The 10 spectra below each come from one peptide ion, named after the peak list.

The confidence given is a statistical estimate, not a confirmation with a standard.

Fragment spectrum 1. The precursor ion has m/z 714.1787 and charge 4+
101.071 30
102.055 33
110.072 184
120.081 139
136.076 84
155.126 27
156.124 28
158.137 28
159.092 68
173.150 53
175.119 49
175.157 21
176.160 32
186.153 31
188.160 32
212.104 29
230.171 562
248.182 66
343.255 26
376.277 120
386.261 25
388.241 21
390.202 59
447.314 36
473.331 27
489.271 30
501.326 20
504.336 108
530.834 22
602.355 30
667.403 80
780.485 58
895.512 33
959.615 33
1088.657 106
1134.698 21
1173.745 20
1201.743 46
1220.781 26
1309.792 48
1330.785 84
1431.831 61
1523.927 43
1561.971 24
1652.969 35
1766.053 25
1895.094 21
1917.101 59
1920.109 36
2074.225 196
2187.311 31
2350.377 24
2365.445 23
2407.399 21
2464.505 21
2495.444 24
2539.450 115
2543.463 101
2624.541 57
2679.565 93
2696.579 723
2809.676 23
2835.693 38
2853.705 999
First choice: [+229.1629]-C[+57.0215]VLK[+229.1629]ELETLGK[+229.1629]DLYGAK[+229.1629]
Assignment confidence: 0.99
Next best: none
Mods: a TMT 6/10/11-plex tag on the N-terminus, carbamidomethylation on C1, a TMT 6/10/11-plex tag on K4, a TMT 6/10/11-plex tag on K11 and a TMT 6/10/11-plex tag on K17 | Chemical formula: C118[13C]16H225N25[15N]4O35S | Backbone bonds with an ion: 15 of 16 | Taxon: Homo sapiens
Labelled peaks:
376.277	y1+
447.314	y2+
504.336	y3+
667.403	y4+
780.485	y5+
895.512	y6+
1309.792	y8+
1523.927	y10+
1652.969	y11+
1766.053	y12+
1895.094	y13+
2365.445	y15+
2464.505	y16+
390.202	b1+
489.271	b2+
602.355	b3+
959.615	b4+
1088.657	b5+
1201.743	b6+
1330.785	b7+
1431.831	b8+
2074.225	b12+
2187.311	b13+
2350.377	b14+
2407.399	b15+
1173.745	a6+
2853.705	p+
102.055	imm E
136.076	imm Y
230.171	cleaved tag

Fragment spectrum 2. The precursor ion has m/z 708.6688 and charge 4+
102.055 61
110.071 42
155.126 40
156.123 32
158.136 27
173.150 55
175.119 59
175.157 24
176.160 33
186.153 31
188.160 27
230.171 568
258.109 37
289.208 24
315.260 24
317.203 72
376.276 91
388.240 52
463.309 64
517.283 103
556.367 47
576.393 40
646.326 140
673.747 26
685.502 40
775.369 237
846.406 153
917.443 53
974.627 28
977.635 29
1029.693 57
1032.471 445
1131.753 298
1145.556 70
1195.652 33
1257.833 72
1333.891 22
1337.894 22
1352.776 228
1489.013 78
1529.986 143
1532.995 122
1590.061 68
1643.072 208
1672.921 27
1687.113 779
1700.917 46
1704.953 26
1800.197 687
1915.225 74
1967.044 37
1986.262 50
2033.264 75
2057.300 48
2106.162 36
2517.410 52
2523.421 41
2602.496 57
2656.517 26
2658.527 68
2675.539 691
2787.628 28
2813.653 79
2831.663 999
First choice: [+229.1629]-SAEEEAADLPTK[+229.1629]PTK[+229.1629]ISK[+229.1629]
Assignment confidence: 0.99
Next best: none
Mods: a TMT 6/10/11-plex tag on the N-terminus, a TMT 6/10/11-plex tag on K12, a TMT 6/10/11-plex tag on K15 and a TMT 6/10/11-plex tag on K18 | Chemical formula: C114[13C]16H219N25[15N]4O39 | Backbone bonds with an ion: 15 of 17 | Taxon: Homo sapiens
Labelled peaks:
376.276	y1+
463.309	y2+
576.393	y3+
1131.753	y6+
1489.013	y7+
1590.061	y8+
1687.113	y9+
1800.197	y10+
1915.225	y11+
1986.262	y12+
2057.300	y13+
317.203	b1+
388.240	b2+
517.283	b3+
646.326	b4+
775.369	b5+
846.406	b6+
917.443	b7+
1032.471	b8+
1145.556	b9+
1700.917	b12+
289.208	a1+
1672.921	a12+
2831.663	p+
258.109	internal AAD
556.367	internal PTK[+229.1629]
102.055	imm E
230.171	cleaved tag

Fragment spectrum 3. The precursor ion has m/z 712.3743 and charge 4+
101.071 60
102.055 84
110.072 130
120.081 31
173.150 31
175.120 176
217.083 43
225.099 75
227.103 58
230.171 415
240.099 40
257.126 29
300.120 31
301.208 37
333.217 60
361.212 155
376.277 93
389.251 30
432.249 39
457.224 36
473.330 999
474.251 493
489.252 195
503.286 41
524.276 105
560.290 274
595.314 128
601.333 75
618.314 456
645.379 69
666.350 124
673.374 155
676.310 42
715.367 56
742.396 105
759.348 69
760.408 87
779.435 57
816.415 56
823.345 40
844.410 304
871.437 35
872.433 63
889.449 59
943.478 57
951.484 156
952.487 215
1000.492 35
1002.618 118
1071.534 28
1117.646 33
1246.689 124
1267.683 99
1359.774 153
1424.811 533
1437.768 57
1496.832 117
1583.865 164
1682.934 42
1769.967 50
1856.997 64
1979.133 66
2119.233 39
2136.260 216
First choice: [+229.1629]-GSDALSETSSVSHIEDLEK[+229.1629]VER
Assignment confidence: 0.99
Next best: none
Mods: a TMT 6/10/11-plex tag on the N-terminus and a TMT 6/10/11-plex tag on K19 | Chemical formula: C114[13C]8H202N30[15N]2O45 | Backbone bonds with an ion: 15 of 21 | Taxon: Homo sapiens
Labelled peaks:
175.120	y1+
1002.618	y6+
1117.646	y7+
1246.689	y8+
1359.774	y9+
1496.832	y10+
1583.865	y11+
1682.934	y12+
1769.967	y13+
1856.997	y14+
489.252	b3+
560.290	b4+
673.374	b5+
760.408	b6+
889.449	b7+
742.396	b6-H2O+
871.437	b7-H2O+
645.379	a5+
102.055	imm E
110.072	imm H
230.171	cleaved tag

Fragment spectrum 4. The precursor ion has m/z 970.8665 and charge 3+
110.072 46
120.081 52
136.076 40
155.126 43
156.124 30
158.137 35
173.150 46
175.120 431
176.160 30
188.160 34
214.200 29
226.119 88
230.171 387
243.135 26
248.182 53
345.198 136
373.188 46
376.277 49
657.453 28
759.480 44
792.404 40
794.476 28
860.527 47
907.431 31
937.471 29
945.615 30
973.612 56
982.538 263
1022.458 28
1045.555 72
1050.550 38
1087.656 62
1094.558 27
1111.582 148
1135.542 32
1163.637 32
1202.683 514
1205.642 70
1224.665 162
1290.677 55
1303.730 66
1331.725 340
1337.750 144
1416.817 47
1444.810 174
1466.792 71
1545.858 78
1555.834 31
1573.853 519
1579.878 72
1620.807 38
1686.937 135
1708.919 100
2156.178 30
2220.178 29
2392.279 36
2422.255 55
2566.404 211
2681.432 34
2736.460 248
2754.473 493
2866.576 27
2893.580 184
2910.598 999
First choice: [+229.1629]-DGK[+229.1629]TLNDELEIIEGMK[+229.1629]FDR
Assignment confidence: 0.99
Next best: none
Mods: a TMT 6/10/11-plex tag on the N-terminus, a TMT 6/10/11-plex tag on K3 and a TMT 6/10/11-plex tag on K16 | Chemical formula: C119[13C]12H215N28[15N]3O40S | Backbone bonds with an ion: 14 of 18 | Taxon: Homo sapiens
Labelled peaks:
175.120	y1+
794.476	y4+
982.538	y6+
1111.582	y7+
1224.665	y8+
1337.750	y9+
1466.792	y10+
1579.878	y11+
1708.919	y12+
2566.404	y18+
345.198	b1+
759.480	b3+
860.527	b4+
973.612	b5+
1087.656	b6+
1202.683	b7+
1331.725	b8+
1444.810	b9+
1573.853	b10+
1686.937	b11+
2736.460	b18+
1094.558	y7-NH3+
1555.834	b10-H2O+
1050.550	b15-NH3++
945.615	a5+
1303.730	a8+
1416.817	a9+
1545.858	a10+
2910.598	p+
243.135	internal EL
120.081	imm F
230.171	cleaved tag

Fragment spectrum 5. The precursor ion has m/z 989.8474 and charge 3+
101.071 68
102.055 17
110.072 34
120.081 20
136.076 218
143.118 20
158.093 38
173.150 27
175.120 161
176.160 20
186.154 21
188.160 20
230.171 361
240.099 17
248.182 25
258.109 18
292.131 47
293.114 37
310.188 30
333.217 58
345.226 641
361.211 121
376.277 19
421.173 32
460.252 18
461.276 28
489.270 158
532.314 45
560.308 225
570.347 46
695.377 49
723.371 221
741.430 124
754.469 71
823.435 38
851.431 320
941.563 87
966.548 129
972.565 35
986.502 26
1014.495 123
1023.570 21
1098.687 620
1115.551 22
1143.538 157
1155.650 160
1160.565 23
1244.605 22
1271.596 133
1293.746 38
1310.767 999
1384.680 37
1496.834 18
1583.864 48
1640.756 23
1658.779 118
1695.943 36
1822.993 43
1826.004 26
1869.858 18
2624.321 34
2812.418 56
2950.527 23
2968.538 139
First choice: [+229.1629]-MQAYQYEQISADPDK[+229.1629]PLADGIR
Assignment confidence: 0.99
Next best: none
Mods: a TMT 6/10/11-plex tag on the N-terminus and a TMT 6/10/11-plex tag on K15 | Chemical formula: C125[13C]8H209N31[15N]2O41S | Backbone bonds with an ion: 16 of 21 | Taxon: Homo sapiens
Labelled peaks:
175.120	y1+
345.226	y3+
460.252	y4+
741.430	y7+
1098.687	y8+
1310.767	y10+
1496.834	y12+
1583.864	y13+
361.211	b1+
489.270	b2+
560.308	b3+
723.371	b4+
851.431	b5+
1014.495	b6+
1143.538	b7+
1271.596	b8+
1384.680	b9+
1869.858	b14+
158.093	y1-NH3+
1293.746	y10-NH3+
1640.756	b12-NH3+
333.217	a1+
461.276	a2+
532.314	a3+
695.377	a4+
823.435	a5+
986.502	a6+
240.099	internal EQ-H2O
258.109	internal EQ
292.131	internal YQ
293.114	internal YE
421.173	internal QYE
570.347	internal PDK[+229.1629]
101.071	imm Q
102.055	imm E
136.076	imm Y
230.171	cleaved tag

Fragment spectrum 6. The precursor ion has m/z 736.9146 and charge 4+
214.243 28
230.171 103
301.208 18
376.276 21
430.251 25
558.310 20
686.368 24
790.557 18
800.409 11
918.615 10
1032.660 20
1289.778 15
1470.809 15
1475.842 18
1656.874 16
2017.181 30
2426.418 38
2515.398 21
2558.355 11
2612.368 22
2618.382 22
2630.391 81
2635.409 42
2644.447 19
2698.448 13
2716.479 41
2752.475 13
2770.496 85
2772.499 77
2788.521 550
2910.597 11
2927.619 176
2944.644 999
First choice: [+229.1629]-AEGAQNQGQK[+229.1629]GEGAQNQGK[+229.1629]K[+229.1629]
Assignment confidence: 0.90
Next best: none
Mods: a TMT 6/10/11-plex tag on the N-terminus, a TMT 6/10/11-plex tag on K10, a TMT 6/10/11-plex tag on K19 and a TMT 6/10/11-plex tag on K20 | Chemical formula: C112[13C]16H214N34[15N]4O40 | Backbone bonds with an ion: 12 of 19 | Taxon: Homo sapiens
Labelled peaks:
376.276	y1+
790.557	y3+
918.615	y4+
1032.660	y5+
2017.181	y13+
2515.398	y18+
2644.447	y19+
301.208	b1+
430.251	b2+
558.310	b4+
686.368	b5+
800.409	b6+
1470.809	b10+
1656.874	b12+
2944.644	p+
230.171	cleaved tag

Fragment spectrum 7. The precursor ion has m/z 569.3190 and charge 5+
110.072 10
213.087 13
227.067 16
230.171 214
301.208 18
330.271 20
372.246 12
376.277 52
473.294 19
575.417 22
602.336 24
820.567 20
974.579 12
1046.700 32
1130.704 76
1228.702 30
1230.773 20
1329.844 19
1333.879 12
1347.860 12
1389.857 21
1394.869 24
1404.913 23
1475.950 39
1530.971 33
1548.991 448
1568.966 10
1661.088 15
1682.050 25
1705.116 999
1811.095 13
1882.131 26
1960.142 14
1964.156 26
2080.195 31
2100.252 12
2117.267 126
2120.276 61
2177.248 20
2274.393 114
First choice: [+42.0106]-SDK[+229.1629]PDM[+15.9949]AEIEK[+229.1629]FDK[+229.1629]SK[+229.1629]
Assignment confidence: 0.90
Next best: none
Mods: acetylation on the N-terminus, a TMT 6/10/11-plex tag on K3, oxidation on M6, a TMT 6/10/11-plex tag on K11, a TMT 6/10/11-plex tag on K14 and a TMT 6/10/11-plex tag on K16 | Chemical formula: C114[13C]16H212N24[15N]4O39S | Backbone bonds with an ion: 7 of 15 | Taxon: Homo sapiens
Labelled peaks:
376.277	y1+
820.567	y3+
1568.966	y7+
1682.050	y8+
1811.095	y9+
1882.131	y10+
602.336	b3+
2080.195	y12-CH4SO+
2177.248	y13-CH4SO+
227.067	b2-H2O+
230.171	cleaved tag

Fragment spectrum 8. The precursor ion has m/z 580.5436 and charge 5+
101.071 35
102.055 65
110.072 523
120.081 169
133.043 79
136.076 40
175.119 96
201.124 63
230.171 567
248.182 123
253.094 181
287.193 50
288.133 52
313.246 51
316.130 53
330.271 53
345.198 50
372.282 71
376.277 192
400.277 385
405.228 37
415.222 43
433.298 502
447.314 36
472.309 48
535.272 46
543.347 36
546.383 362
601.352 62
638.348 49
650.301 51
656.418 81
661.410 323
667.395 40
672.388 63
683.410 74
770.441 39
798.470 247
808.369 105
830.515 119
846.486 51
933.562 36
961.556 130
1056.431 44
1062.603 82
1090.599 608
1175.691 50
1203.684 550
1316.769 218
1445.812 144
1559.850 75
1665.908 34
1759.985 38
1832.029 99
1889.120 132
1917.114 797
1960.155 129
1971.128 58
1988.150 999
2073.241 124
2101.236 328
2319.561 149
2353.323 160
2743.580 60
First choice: [+229.1629]-DK[+229.1629]QMELLENK[+229.1629]AIHDLGK[+229.1629]
Assignment confidence: 0.99
Next best: none
Mods: a TMT 6/10/11-plex tag on the N-terminus, a TMT 6/10/11-plex tag on K2, a TMT 6/10/11-plex tag on K10 and a TMT 6/10/11-plex tag on K17 | Chemical formula: C117[13C]16H224N28[15N]4O36S | Backbone bonds with an ion: 15 of 16 | Taxon: Homo sapiens
Labelled peaks:
376.277	y1+
433.298	y2+
546.383	y3+
661.410	y4+
798.470	y5+
345.198	b1+
830.515	b3+
961.556	b4+
1090.599	b5+
1203.684	b6+
1316.769	b7+
1445.812	b8+
1559.850	b9+
1917.114	b10+
1988.150	b11+
2101.236	b12+
2353.323	b14+
1971.128	b11-NH3+
933.562	a4+
1062.603	a5+
1175.691	a6+
1889.120	a10+
1960.155	a11+
2073.241	a12+
253.094	internal HD
472.309	internal NK[+229.1629]
543.347	internal NK[+229.1629]A
601.352	internal ENK[+229.1629]
672.388	internal ENK[+229.1629]A
101.071	imm Q
102.055	imm E
110.072	imm H
230.171	cleaved tag

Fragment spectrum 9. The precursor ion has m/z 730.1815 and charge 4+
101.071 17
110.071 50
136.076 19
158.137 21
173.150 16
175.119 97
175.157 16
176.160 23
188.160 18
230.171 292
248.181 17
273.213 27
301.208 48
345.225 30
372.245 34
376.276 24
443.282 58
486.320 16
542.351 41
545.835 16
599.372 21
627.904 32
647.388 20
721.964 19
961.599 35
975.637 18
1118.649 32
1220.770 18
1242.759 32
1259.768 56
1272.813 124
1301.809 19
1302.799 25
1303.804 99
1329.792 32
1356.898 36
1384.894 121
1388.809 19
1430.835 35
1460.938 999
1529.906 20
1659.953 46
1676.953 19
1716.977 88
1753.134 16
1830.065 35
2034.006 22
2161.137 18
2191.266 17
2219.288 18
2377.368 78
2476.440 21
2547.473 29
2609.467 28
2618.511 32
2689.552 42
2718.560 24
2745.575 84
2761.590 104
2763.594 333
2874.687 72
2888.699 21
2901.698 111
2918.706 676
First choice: [+229.1629]-AAAVGTANK[+229.1629]STVEGIQASVK[+229.1629]TAR
Assignment confidence: 0.90
Next best: none
Mods: a TMT 6/10/11-plex tag on the N-terminus, a TMT 6/10/11-plex tag on K9 and a TMT 6/10/11-plex tag on K20 | Chemical formula: C117[13C]12H224N33[15N]3O39 | Backbone bonds with an ion: 12 of 22 | Taxon: Homo sapiens
Labelled peaks:
175.119	y1+
961.599	y7+
1259.768	y10+
1388.809	y11+
301.208	b1+
372.245	b2+
443.282	b3+
542.351	b4+
599.372	b5+
1242.759	b9+
1329.792	b10+
1430.835	b11+
1529.906	b12+
273.213	a1+
101.071	imm Q
230.171	cleaved tag

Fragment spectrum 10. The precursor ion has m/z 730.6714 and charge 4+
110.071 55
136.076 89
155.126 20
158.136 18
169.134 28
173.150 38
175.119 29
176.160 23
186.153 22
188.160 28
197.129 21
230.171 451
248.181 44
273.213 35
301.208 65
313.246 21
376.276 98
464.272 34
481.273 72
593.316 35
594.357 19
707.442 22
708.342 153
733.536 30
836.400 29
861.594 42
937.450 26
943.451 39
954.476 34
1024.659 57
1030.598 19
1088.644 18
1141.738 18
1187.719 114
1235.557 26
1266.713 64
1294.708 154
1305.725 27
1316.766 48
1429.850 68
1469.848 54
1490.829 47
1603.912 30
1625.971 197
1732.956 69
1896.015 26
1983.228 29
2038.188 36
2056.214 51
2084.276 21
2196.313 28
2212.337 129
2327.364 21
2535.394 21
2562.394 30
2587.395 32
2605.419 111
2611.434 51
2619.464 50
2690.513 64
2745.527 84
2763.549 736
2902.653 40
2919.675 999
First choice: [+229.1629]-AYEDQTK[+229.1629]PVLEYYQK[+229.1629]K[+229.1629]
Assignment confidence: 0.99
Next best: none
Mods: a TMT 6/10/11-plex tag on the N-terminus, a TMT 6/10/11-plex tag on K7, a TMT 6/10/11-plex tag on K15 and a TMT 6/10/11-plex tag on K16 | Chemical formula: C124[13C]16H219N25[15N]4O37 | Backbone bonds with an ion: 14 of 15 | Taxon: Homo sapiens
Labelled peaks:
376.276	y1+
733.536	y2+
861.594	y3+
1024.659	y4+
1187.719	y5+
1316.766	y6+
1429.850	y7+
1625.971	y9+
1983.228	y10+
2084.276	y11+
2212.337	y12+
2327.364	y13+
2619.464	y15+
301.208	b1+
464.272	b2+
593.316	b3+
708.342	b4+
836.400	b5+
937.450	b6+
1294.708	b7+
1490.829	b9+
1603.912	b10+
1732.956	b11+
1896.015	b12+
273.213	a1+
1266.713	a7+
2919.675	p+
136.076	imm Y
230.171	cleaved tag

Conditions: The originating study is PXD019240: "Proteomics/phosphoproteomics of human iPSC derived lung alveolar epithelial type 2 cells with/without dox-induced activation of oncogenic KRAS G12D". The sample was prepared from Homo sapiens. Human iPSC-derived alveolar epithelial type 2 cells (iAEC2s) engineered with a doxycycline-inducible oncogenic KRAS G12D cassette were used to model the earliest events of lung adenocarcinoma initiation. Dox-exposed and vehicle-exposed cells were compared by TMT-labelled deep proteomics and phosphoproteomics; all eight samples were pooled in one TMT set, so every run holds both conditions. Peptides were generated by digestion with trypsin. Spectra from Q Exactive HF-X. The software merged each recognised isotope cluster into one peak at charge 1.